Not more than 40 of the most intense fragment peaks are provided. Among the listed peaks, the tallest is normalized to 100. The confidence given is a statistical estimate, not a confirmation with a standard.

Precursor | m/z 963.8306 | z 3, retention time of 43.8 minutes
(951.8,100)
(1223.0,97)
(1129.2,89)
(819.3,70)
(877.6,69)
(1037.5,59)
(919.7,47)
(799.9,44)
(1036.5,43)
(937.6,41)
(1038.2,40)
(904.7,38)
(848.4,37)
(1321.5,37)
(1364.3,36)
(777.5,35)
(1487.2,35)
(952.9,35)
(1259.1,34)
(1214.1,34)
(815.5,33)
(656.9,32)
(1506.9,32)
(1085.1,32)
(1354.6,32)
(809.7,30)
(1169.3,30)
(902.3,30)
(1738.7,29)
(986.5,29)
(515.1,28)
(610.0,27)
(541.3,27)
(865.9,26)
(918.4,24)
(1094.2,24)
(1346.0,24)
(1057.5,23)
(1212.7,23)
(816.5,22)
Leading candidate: SGDSVWAIAQ(deam)KFNTTINHVETTNNIK - moderate; or SGDSVWAIAQKFN(deam)TTINHVETTNNIK - very low
Peak labels (top candidate):
1223.0  y21 2+
819.3  y7
877.6  y23 3+ or b24 3+
1037.5  y18 2+
799.9  y14 2+
1036.5  b19 2+
937.6  y16 2+
1259.1  b23 2+
815.5  y21 3+
1506.9  b14
1169.3  y10
986.5  b18 2+
918.4  y8
1094.2  y19 2+

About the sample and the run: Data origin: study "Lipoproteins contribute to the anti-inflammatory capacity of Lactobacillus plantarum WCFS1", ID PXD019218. organism=Lactiplantibacillus plantarum WCFS1. Lactobacillus plantarum WCFS1 wild type and its lgt (prolipoprotein diacylglyceryl transferase) deletion mutant were compared by proteomics of culture supernatant proteins. The aim was to see how loss of lipoprotein acylation changes the secreted proteins, including release of lipoproteins. Sample conditions: strain: WCFS1; material: culture supernatant proteins; medium: chemically defined medium; extract: TCA precipitation, SDS-PAGE gel slices; genotype: lgt deletion mutant; fraction: gel slice 2. Peptides were produced with trypsin as the protease. Measured on LTQ Orbitrap (CID). Fragment m/z values are accurate only to about 0.5.